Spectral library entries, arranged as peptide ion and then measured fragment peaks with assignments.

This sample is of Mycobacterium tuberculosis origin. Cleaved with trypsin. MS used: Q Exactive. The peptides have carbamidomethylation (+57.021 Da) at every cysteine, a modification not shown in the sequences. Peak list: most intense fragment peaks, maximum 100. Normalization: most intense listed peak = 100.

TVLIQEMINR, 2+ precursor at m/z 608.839
[101.072, 13] (imm(Q))
[119.050, 10]
[129.102, 10]
[130.883, 7]
[133.085, 10]
[173.130, 100] (a2)
[175.118, 15] (y1)
[185.621, 9]
[199.180, 32]
[201.123, 91] (b2)
[239.095, 19]
[285.013, 10]
[299.061, 18]
[314.210, 27] (b3)
[355.071, 57]
[469.414, 8]
[533.294, 18] (y4)
[554.618, 8]
[662.321, 30] (y5)
[691.974, 9]
[790.396, 65] (y6)
[903.470, 40] (y7)
[904.488, 18]
[1016.544, 39] (y8)
[1017.561, 18]
Estimated probability: 99%

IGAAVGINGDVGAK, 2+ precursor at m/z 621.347
[101.071, 30]
[110.072, 27]
[120.081, 69]
[124.161, 11]
[129.103, 60] (y1-H2O)
[130.086, 15] (y1-NH3)
[135.408, 13]
[136.075, 16]
[138.875, 12]
[143.118, 22] (a2)
[147.113, 37] (y1)
[157.134, 13]
[169.134, 15]
[171.113, 47] (b2)
[175.119, 93]
[185.129, 13]
[197.129, 28]
[200.101, 27] (internal GAA)
[201.123, 22] (y2-NH3)
[201.427, 13]
[213.405, 100]
[215.139, 28]
[242.150, 73] (b3)
[243.131, 16]
[247.144, 14]
[254.652, 14]
[259.139, 18]
[275.172, 16] (y3)
[285.189, 20]
[288.201, 14]
[299.173, 18] (internal GAAV)
[313.185, 26] (b4)
[348.157, 14]
[365.219, 14]
[374.240, 17] (y4)
[430.272, 22]
[465.638, 12]
[546.286, 13] (y6)
[584.340, 14]
[604.325, 17]
[660.332, 19] (y7)
[683.610, 12]
[714.433, 22]
[747.718, 15]
[830.440, 73] (y9)
[840.519, 18]
[843.457, 26]
[914.501, 25]
[929.498, 28] (y10)
Estimated probability: 99%